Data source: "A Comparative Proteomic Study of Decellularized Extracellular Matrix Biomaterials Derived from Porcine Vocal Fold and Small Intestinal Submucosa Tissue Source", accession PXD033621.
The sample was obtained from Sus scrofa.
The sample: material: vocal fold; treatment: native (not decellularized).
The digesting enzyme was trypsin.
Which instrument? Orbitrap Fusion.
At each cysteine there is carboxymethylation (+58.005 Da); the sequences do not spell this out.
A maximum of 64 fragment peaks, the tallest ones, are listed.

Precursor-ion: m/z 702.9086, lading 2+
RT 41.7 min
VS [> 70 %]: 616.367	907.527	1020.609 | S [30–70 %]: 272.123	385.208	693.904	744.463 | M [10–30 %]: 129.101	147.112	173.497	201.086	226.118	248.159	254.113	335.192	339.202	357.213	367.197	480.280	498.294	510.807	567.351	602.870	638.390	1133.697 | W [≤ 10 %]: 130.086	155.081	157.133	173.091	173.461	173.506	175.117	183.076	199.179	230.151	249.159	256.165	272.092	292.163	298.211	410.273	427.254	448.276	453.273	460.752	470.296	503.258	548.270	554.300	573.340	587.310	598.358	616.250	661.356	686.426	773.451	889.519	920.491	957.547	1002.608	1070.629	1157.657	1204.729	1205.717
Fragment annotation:
mz,ion
129.101,y1-H2O
130.086,y1-NH3
147.112,y1
173.091,a2
183.076,b2-H2O
201.086,b2
230.151,y2-H2O
248.159,y2
254.113,b3-H2O
256.165,AAI internal
272.123,b3
298.211,AIL internal
335.192,y3
357.213,a4
367.197,b4-H2O
385.208,b4
410.273,KPAI internal
448.276,y4
470.296,a5
480.280,b5-H2O
498.294,b5
510.807,y9++
567.351,y10++
598.358,y6-H2O
602.870,y11++
616.367,y6
638.390,y12++
661.356,b6
693.904,precursor-H2O++
744.463,y7
889.519,y8-H2O
907.527,y8
957.547,b9
1002.608,y9-H2O
1020.609,y9
1070.629,b10
1133.697,y10
1157.657,b11
1204.729,y11
What it could be:
- EAAILYKPAISTK - 99%
Mass error: +0.2 ppm | Cleavages seen: 11 of 12 | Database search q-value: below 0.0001 | Residues whose order the peaks leave open: P8-A9